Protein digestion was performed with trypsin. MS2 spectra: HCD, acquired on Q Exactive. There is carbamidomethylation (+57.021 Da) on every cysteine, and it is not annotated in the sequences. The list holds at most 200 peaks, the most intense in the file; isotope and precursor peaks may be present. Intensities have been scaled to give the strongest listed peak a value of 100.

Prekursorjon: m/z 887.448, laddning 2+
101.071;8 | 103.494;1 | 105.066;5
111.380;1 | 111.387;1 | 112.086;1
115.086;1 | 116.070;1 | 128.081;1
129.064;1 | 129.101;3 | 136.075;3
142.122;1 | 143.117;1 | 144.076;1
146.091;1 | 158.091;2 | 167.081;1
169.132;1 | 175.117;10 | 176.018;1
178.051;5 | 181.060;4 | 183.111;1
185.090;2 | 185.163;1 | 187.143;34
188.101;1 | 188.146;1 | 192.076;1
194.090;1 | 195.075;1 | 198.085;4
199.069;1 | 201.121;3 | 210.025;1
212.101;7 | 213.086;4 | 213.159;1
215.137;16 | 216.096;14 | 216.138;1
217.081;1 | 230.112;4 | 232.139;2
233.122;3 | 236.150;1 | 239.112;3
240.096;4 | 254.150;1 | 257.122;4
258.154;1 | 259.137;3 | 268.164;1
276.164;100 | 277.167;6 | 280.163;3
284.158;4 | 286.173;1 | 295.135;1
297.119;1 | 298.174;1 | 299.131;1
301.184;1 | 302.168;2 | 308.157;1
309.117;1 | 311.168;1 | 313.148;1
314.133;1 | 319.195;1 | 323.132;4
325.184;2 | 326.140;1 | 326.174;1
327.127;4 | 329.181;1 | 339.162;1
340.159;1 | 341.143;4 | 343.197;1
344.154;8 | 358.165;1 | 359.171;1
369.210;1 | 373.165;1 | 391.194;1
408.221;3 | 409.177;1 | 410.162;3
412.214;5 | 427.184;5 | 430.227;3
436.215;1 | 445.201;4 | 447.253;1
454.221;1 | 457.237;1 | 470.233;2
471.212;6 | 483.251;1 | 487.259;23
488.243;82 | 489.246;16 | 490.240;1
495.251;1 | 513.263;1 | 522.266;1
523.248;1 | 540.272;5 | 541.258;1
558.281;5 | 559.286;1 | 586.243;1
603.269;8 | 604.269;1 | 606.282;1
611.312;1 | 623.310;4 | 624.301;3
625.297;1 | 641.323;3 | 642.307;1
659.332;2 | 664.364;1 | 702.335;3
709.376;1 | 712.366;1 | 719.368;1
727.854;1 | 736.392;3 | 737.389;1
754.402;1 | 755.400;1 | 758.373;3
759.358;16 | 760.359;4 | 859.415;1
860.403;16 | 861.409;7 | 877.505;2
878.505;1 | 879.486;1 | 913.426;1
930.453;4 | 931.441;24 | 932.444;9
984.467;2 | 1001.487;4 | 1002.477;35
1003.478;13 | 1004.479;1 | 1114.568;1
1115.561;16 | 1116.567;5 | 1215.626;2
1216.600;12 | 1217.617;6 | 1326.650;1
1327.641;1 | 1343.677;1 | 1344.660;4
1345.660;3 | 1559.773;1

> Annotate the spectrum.
y(1) at 175.12, y(2) at 276.16, y(3) at 391.19, y(4) at 488.24, y(5) at 603.27, y(6) at 702.34, y(7) at 759.36, y(8) at 860.40, y(9) at 931.44, y(10) at 1002.48, y(11) at 1115.56, y(12) at 1216.60, y(13) at 1344.66, b(2) at 215.14, b(3) at 302.17, b(4) at 430.23, b(5) at 558.28, b(6) at 659.33, y(1)-NH3 at 158.09, y(2)-H2O at 258.15, y(2)-NH3 at 259.14, y(4)-H2O at 470.23, y(4)-NH3 at 471.21, y(5)-NH3 at 586.24, y(9)-H2O at 913.43, y(10)-H2O at 984.47, y(13)-H2O at 1326.65, y(14)-H2O++ at 727.85, b(3)-H2O at 284.16, b(4)-H2O at 412.21, b(5)-H2O at 540.27, b(5)-NH3 at 541.26, b(6)-H2O at 641.32, b(6)-NH3 at 642.31, b(7)-H2O at 754.40, a(2) at 187.14, internal LS-H2O at 183.11, internal DP-CO at 185.09, internal SQ-CO at 188.10, internal SQ-H2O at 198.09, internal N(deam)T-H2O at 199.07, internal LS at 201.12, internal QT-H2O at 212.10, internal DP at 213.09, internal SQ at 216.10, internal N(deam)T at 217.08, internal QT at 230.11, internal QQ at 257.12, internal TLA-H2O at 268.16, internal TLA at 286.17, internal LSQ-H2O at 311.17, internal PN(deam)T at 314.13, internal QTL-H2O at 325.18, internal LSQ at 329.18, internal QTL at 343.20, internal SQQ at 344.15, internal SQQT at 445.20, internal LSQQ at 457.24, imm(Q) at 101.07, imm(R-NH3) at 112.09, a(2) iso1 at 188.15, y(2) iso1 at 277.17, y(4) iso1 at 489.25, b(5) iso1 at 559.29, y(5) iso1 at 604.27, b(7)-H2O iso1 at 755.40, y(7) iso1 at 760.36, y(8) iso1 at 861.41, y(9) iso1 at 932.44, y(10) iso1 at 1003.48, y(10) iso2 at 1004.48, y(11) iso1 at 1116.57, y(13) iso1 at 1345.66

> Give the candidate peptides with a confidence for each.
* TLSQQTLAATGVDPN(deam)TR (99%)

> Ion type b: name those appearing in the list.
b2, b3, b4, b5 and b6.

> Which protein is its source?
Small ribosomal subunit protein uS13 (rpsM, O86773), residues 28 to 44.